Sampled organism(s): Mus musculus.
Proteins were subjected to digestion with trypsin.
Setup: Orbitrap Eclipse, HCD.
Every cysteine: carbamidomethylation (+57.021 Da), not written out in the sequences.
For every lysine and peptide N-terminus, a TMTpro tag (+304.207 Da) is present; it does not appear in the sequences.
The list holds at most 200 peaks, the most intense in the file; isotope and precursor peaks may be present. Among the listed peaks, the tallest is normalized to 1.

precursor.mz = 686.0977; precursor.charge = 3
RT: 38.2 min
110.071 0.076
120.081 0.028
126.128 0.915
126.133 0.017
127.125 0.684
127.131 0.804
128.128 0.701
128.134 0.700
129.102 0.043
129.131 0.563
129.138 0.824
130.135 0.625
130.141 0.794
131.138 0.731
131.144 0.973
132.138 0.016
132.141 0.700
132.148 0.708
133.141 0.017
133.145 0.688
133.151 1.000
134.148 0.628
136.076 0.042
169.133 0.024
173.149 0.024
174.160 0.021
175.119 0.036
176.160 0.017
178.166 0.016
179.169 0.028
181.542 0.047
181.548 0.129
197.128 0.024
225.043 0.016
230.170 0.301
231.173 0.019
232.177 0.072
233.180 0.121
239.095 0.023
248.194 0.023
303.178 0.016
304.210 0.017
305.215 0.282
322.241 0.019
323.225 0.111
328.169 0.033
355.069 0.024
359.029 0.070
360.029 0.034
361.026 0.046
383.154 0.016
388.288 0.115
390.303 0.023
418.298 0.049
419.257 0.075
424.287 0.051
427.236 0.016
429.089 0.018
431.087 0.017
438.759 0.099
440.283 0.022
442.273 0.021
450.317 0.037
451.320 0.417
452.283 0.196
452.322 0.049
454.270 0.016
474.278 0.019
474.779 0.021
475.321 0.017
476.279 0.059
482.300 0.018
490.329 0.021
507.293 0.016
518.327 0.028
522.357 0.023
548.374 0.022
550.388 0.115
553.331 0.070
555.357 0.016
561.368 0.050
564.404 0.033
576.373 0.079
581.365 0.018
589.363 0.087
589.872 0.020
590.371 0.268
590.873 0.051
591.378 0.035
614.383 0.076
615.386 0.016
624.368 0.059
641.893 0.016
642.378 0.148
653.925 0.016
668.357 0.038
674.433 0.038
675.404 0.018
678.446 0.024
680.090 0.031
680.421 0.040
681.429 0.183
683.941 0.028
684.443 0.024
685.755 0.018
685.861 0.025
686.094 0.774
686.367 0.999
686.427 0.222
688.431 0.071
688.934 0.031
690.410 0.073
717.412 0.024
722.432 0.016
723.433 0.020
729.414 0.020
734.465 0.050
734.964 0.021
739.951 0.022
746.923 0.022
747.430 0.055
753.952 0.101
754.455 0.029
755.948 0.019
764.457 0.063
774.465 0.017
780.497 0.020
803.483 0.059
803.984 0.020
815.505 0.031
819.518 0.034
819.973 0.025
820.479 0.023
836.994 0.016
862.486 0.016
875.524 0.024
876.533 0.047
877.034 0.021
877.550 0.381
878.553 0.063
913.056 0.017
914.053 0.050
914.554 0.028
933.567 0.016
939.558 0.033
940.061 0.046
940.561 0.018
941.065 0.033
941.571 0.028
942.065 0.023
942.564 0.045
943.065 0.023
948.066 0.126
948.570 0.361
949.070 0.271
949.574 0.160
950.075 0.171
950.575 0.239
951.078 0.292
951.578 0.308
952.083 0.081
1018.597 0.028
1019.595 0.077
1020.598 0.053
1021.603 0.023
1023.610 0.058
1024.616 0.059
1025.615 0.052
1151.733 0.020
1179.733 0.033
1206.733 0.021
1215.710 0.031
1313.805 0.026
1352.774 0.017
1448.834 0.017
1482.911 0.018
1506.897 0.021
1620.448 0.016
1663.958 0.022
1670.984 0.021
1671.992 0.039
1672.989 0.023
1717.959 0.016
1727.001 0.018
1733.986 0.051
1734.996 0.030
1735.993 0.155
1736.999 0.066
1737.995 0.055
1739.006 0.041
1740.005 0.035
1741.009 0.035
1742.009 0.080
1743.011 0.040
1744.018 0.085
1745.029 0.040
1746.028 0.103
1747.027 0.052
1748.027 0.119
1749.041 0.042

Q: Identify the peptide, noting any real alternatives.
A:
  NGLTGKPVMVK [0.99]

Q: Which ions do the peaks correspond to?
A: y1 at 451.320 | y2 at 550.388 | y3 at 681.429 | y4 at 780.497 | y5 at 877.550 | y7^2 at 683.941 | y8^2 at 734.465 | y10^2 at 819.518 | b1 at 419.257 | b2 at 476.279 | b3 at 589.363 | b4 at 690.410 | b5 at 747.430 | b6 at 1179.733 | b6^2 at 590.371 | b8^2 at 688.431 | b9 at 1506.897 | b9^2 at 753.952 | b10^2 at 803.483 | b5-H2O at 729.414 | b6-H2O^2 at 581.365 | a3 at 561.368 | a6 at 1151.733 | prec-H2O^3 at 680.090 | prec^3 at 686.094 | PVM internal at 328.169 | PVMV internal at 427.236 | TGK internal at 591.378 | intact tag at 305.215 | tag reporter at 126.128 | tag reporter at 126.133 | tag reporter at 127.125 | tag reporter at 127.131 | tag reporter at 128.128 | tag reporter at 128.134 | tag reporter at 129.131 | tag reporter at 129.138 | tag reporter at 130.135 | tag reporter at 130.141 | tag reporter at 131.138 | tag reporter at 131.144 | tag reporter at 132.138 | tag reporter at 132.141 | tag reporter at 132.148 | tag reporter at 133.141 | tag reporter at 133.145 | tag reporter at 133.151 | tag reporter at 134.148 | y1 isotope at 452.322 | b6^2 isotope at 590.873 | prec-H2O^3 isotope at 680.421 | y7^2 isotope at 684.443 | prec^3 isotope at 686.427 | b8^2 isotope at 688.934 | y8^2 isotope at 734.964 | b9^2 isotope at 754.455 | b10^2 isotope at 803.984 | y5 isotope at 878.553

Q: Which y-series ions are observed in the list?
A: y1, y2, y3, y4, y5, y7, y8 and y10.

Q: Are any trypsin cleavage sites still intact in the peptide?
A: The peptide contains none.